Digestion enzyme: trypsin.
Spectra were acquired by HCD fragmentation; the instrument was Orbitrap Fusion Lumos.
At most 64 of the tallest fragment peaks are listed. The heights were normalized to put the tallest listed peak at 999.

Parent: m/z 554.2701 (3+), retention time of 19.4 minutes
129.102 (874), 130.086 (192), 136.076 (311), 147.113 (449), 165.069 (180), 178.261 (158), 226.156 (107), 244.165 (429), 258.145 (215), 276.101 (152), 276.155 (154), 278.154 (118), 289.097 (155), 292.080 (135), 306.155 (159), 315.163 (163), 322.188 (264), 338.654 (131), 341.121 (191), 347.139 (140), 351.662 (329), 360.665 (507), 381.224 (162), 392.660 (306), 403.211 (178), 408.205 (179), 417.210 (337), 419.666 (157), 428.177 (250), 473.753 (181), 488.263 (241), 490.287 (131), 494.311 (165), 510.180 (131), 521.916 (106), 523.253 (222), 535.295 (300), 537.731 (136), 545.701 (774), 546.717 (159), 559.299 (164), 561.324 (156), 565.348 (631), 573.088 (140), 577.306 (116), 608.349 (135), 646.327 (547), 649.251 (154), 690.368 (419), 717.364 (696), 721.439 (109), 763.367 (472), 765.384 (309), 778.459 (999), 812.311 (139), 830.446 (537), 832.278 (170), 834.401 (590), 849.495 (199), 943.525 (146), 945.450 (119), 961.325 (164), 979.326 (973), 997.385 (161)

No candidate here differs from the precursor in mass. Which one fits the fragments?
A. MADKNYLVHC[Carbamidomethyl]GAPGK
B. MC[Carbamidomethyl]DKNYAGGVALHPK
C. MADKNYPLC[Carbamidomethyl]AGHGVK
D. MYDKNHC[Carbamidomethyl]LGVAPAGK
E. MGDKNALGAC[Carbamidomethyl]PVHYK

MC[Carbamidomethyl]DKNYAGGVALHPK, choice B. Matched b and y fragment ions: 2 for A, 13 for B, 2 for C, 2 for D and 3 for E.

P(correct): 99%
Assigned peaks:
ion	m/z
y1	147.113
y2	244.165
y3	381.224
y4	494.311
y5	565.348
y7	721.439
y8	778.459
y9	849.495
y14^2	765.384
b2	292.080
b5	649.251
b6	812.311
b9	997.385
y1-H2O	129.102
y1-NH3	130.086
y2-H2O	226.156
immonium Y	136.076
Probable second peptide in the scan: HALHC[Carbamidomethyl]TILASAGQQR, charge 3, m/z 554.95; its peaks: b3 322.188, y4 488.263, y5 559.299, y6 646.327, y7 717.364, y8 830.446